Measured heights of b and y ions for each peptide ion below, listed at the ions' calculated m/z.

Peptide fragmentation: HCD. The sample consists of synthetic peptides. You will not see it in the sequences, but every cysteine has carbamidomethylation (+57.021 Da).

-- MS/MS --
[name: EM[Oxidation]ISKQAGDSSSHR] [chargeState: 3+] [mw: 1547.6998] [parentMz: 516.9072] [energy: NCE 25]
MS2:
(636.8182,1.000) = y12^2
(580.2762,0.778) = y11^2
(287.1406,0.296) = y5^2
(573.2739,0.296) = y5
(745.3223,0.296) = y7
(486.2419,0.259) = y4
(277.0853,0.185) = b2
(399.2099,0.185) = y3
(536.7601,0.185) = y10^2
(688.3009,0.185) = y6
(373.1648,0.148) = y7^2
(344.6541,0.111) = y6^2
(816.3595,0.111) = y8
(175.1190,0.074) = y1
(408.6834,0.074) = y8^2
(710.3359,0.074) = y13^2
(243.6246,0.037) = y4^2

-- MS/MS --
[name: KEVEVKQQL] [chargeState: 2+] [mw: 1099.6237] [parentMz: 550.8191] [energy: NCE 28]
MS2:
(843.4935,1.000) = y7
(585.3243,0.785) = b5
(972.5360,0.763) = y8
(516.3140,0.570) = y4
(485.2718,0.505) = b8^2
(744.4250,0.441) = y6
(841.4778,0.419) = b7
(713.4192,0.398) = b6
(615.3824,0.355) = y5
(486.2558,0.344) = b4
(357.2133,0.333) = b3
(260.1605,0.226) = y2
(388.2191,0.194) = y3
(258.1448,0.183) = b2
(421.2425,0.097) = b7^2
(132.1019,0.043) = y1
(969.5364,0.043) = b8
(422.2504,0.032) = y7^2

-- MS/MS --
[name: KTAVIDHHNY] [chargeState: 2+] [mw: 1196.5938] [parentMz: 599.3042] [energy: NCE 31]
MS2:
(1069.5061,1.000) = y9
(433.1830,0.783) = y3
(508.7672,0.783) = b9^2
(798.3529,0.733) = y6
(968.4584,0.716) = y8
(570.2419,0.666) = y4
(765.4254,0.550) = b7
(897.4213,0.400) = y7
(296.1241,0.350) = y2
(628.3665,0.350) = b6
(685.2689,0.350) = y5
(230.1499,0.300) = b2
(182.0812,0.267) = y1
(451.7458,0.267) = b8^2
(902.4843,0.267) = b8
(400.2554,0.133) = b4

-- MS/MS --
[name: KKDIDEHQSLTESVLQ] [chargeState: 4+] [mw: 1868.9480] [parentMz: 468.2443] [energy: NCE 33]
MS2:
(147.0764,1.000) = y1
(129.1022,0.260) = b2^2
(260.1605,0.240) = y2
(756.3704,0.210) = b13^2
(597.8093,0.160) = b10^2
(712.8544,0.160) = b12^2
(541.2673,0.140) = b9^2
(648.3331,0.140) = b11^2
(497.7513,0.070) = b8^2
(600.3351,0.050) = b5
(257.1972,0.040) = b2
(361.1806,0.030) = b9^3
(575.3035,0.030) = y5
(729.3777,0.030) = b6
(805.9047,0.030) = b14^2
(866.4366,0.030) = b7
(332.1699,0.020) = b8^3
(372.2242,0.020) = b3
(432.5579,0.020) = b11^3
(433.7220,0.020) = b7^2
(485.3082,0.020) = b4
(504.5827,0.020) = b13^3
(994.4952,0.020) = b8

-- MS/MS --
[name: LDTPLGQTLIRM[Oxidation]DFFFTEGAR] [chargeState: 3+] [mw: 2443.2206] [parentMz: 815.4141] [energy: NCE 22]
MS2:
(809.4189,1.000) = b14^2
(1058.0382,0.667) = y18^2
(952.9698,0.222) = y16^2
(1108.5620,0.139) = y19^2
(229.1183,0.111) = b2
(330.1660,0.111) = b3
(696.8219,0.111) = y11^2
(753.3639,0.083) = y12^2
(809.9059,0.083) = y13^2
(827.4046,0.083) = y7
(860.4298,0.083) = y14^2
(1009.5118,0.083) = y17^2
(1166.0756,0.083) = y20^2
(680.3362,0.056) = y6
(924.4591,0.056) = y15^2

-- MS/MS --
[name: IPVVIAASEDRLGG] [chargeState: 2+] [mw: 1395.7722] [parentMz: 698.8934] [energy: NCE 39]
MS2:
(211.1441,1.000) = b2
(875.4218,0.940) = y9
(988.5058,0.800) = y10
(402.2459,0.640) = y4
(310.2125,0.590) = b3
(1087.5742,0.580) = y11
(409.2809,0.480) = b4
(804.3846,0.480) = y8
(517.2729,0.310) = y5
(733.3475,0.280) = y7
(1186.6426,0.260) = y12
(1283.6954,0.100) = y13
(646.3155,0.070) = y6
(246.1448,0.030) = y3
(522.3650,0.030) = b5
(133.0608,0.010) = y2

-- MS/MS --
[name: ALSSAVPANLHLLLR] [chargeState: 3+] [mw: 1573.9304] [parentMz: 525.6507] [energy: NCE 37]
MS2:
(1046.6470,1.000) = y9
(523.8271,0.670) = y9^2
(651.4301,0.270) = y5
(185.1284,0.220) = b2
(514.3712,0.160) = y4
(878.5571,0.160) = y7
(949.5942,0.150) = y8
(475.3007,0.100) = y8^2
(175.1190,0.080) = y1
(401.2871,0.080) = y3
(764.5141,0.080) = y6
(439.7822,0.070) = y7^2
(326.2187,0.060) = y5^2
(573.3613,0.050) = y10^2
(288.2030,0.040) = y2
(272.1605,0.030) = b3
(1145.7153,0.020) = y10

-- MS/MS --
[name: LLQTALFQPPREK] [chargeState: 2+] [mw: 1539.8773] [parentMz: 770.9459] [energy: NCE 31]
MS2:
(626.3621,1.000) = y5
(901.4890,0.459) = y7
(1186.6578,0.394) = y10
(1014.5731,0.361) = y8
(754.4206,0.246) = y6
(1085.6102,0.229) = y9
(1314.7164,0.148) = y11
(227.1754,0.131) = b2
(355.2340,0.115) = b3
(657.8619,0.115) = y11^2
(527.3188,0.098) = b5
(714.4039,0.082) = y12^2
(147.1128,0.049) = y1
(456.2816,0.049) = b4
(529.3093,0.049) = y4
(593.8326,0.049) = y10^2
(432.2565,0.033) = y3
(640.4028,0.033) = b6
(787.4713,0.033) = b7

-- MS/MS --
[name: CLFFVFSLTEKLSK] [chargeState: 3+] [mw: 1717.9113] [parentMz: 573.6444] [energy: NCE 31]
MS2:
(723.4056,1.000) = y12^2
(905.5302,0.773) = y8
(274.1220,0.750) = b2
(1052.5986,0.750) = y9
(705.4141,0.727) = y6
(649.8714,0.500) = y11^2
(576.3372,0.477) = y10^2
(526.8030,0.455) = y9^2
(421.1904,0.432) = b3
(818.4982,0.341) = y7
(1151.6670,0.318) = y10
(667.3272,0.227) = b5
(234.1448,0.182) = y2
(475.3239,0.182) = y4
(568.2588,0.182) = b4
(453.2687,0.159) = y8^2
(147.1128,0.136) = y1
(604.3665,0.136) = y5
(347.2289,0.114) = y3
(353.2107,0.114) = y6^2
(779.9476,0.114) = y13^2
(409.7527,0.091) = y7^2
(814.3956,0.068) = b6
(901.4277,0.045) = b7
(1298.7355,0.045) = y11

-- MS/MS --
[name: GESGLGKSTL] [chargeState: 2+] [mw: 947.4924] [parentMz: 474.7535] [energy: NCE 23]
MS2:
(762.4356,1.000) = y8
(505.2980,0.830) = y5
(187.0713,0.650) = b2
(675.4036,0.390) = y7
(381.7214,0.330) = y8^2
(817.4050,0.240) = b9
(132.1019,0.210) = y1
(618.3821,0.210) = y6
(274.1034,0.180) = b3
(444.2089,0.170) = b5
(233.1496,0.070) = y2
(331.1248,0.060) = b4
(448.2766,0.060) = y4
(716.3574,0.060) = b8
(309.6947,0.040) = y6^2
(629.3253,0.040) = b7
(320.1816,0.030) = y3
(409.2061,0.030) = b9^2
(315.1663,0.020) = b7^2
(446.2427,0.020) = y9^2
(501.2303,0.020) = b6

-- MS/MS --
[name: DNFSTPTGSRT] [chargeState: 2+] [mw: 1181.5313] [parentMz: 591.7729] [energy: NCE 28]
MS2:
(618.3206,1.000) = y6
(230.0771,0.610) = b2
(806.4003,0.410) = y8
(719.3682,0.240) = y7
(377.1456,0.210) = b3
(953.4687,0.110) = y9
(309.6639,0.060) = y6^2
(420.2201,0.050) = y4
(464.1776,0.050) = b4
(360.1878,0.040) = y7^2
(521.2678,0.040) = y5
(477.2380,0.020) = y9^2
(363.1987,0.010) = y3

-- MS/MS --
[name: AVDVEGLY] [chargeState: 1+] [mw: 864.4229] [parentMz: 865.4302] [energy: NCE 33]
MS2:
(286.1397,1.000) = b3
(684.3563,0.770) = b7
(514.2507,0.720) = b5
(571.2722,0.660) = b6
(385.2082,0.530) = b4
(481.2293,0.300) = y4
(182.0812,0.150) = y1
(295.1652,0.130) = y2
(171.1128,0.120) = b2
(580.2977,0.100) = y5
(352.1867,0.070) = y3
(695.3246,0.040) = y6